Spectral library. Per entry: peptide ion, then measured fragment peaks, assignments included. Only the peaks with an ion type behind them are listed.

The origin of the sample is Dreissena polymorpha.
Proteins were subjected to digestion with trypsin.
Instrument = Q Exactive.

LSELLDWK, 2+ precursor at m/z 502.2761
84.045 2 imm E-H2O
84.081 4 imm K-NH3
86.097 100 imm L/I
102.055 6 imm E
129.102 5 y1-H2O
130.086 3 y1-NH3
147.112 10 y1
159.091 9 imm W
173.128 19 a2
183.112 7 b2-H2O
199.070 3 int SE-H2O
199.180 1 int LL-CO
201.123 13 b2
215.139 1 int EL-CO
217.081 6 int SE
227.176 2 int LL
243.134 3 int EL
312.154 8 b3-H2O
315.181 1 y2-H2O
316.167 5 y2-NH3
330.165 10 b3
333.191 37 y2
342.201 5 int LLD
443.248 1 b4
448.219 12 y3
471.244 1 int ELLD
561.302 8 y4
674.388 9 y5
785.413 4 y6-H2O
803.432 8 y6
872.443 1 y7-H2O
890.460 14 y7
Est. probability: 0.99

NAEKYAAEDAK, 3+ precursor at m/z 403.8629
84.045 10 imm E-H2O
84.081 54 imm K-NH3
87.056 13 a1
102.055 12 imm E
129.102 100 y1-H2O
130.086 16 y1-NH3
136.076 15 imm Y
147.113 26 y1
158.092 13 a2
218.150 31 y2
333.178 6 y3
444.209 5 y4-H2O
462.218 11 y4
533.256 17 y5
604.295 12 y6
767.354 6 y7
Est. probability: 0.99

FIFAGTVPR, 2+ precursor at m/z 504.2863
70.066 12 imm P
72.081 8 imm V
74.061 2 imm T
86.097 75 imm L/I
112.087 2 imm R-NH3
120.081 100 imm F
158.093 2 y1-NH3
173.128 5 int TV-CO
175.119 12 y1
191.117 10 int FA-CO
201.123 11 int TV
219.113 8 int FA
233.164 80 a2
255.144 17 y2-NH3
261.159 26 b2
272.171 10 y2
371.239 2 y3
377.181 2 int FAGT
472.287 2 y4
511.297 2 y5-H2O
529.309 35 y5
600.345 29 y6
729.405 2 y7-H2O
747.413 77 y7
Est. probability: 0.99